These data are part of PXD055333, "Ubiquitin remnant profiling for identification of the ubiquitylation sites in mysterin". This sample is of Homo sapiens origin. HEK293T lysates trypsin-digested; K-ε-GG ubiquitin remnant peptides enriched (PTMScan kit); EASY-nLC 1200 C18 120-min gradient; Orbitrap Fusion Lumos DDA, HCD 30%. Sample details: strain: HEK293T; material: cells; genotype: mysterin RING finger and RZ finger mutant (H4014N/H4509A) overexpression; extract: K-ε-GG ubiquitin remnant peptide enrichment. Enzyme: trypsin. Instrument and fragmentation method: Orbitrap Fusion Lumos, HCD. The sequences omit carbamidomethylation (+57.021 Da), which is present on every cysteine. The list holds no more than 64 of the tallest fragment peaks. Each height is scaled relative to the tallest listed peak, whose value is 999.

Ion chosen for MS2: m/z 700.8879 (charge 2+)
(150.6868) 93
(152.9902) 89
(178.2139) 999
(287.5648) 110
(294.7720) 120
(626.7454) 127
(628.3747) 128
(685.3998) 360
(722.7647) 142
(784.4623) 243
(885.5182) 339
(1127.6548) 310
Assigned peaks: 628.3747 [y6] | 685.3998 [y7 +G] | 784.4623 [y8 +V] | 885.5182 [y9 +T] | 1127.6548 [y10 +K(+114.04)]
Sequence: LCK(+114.04)TVGATALPR
Assignment confidence: probable
PTMs: a diglycine remnant of ubiquitin on K3; Molecular formula: C59H105N19O18S; Calculated mass: 1399.7606 Da; Bond coverage: 5 of 11; Protein match: T-complex protein 1 subunit theta (CCT8, P50990); Protein positions: 324-335; Precursor neutral mass: 1399.761 Da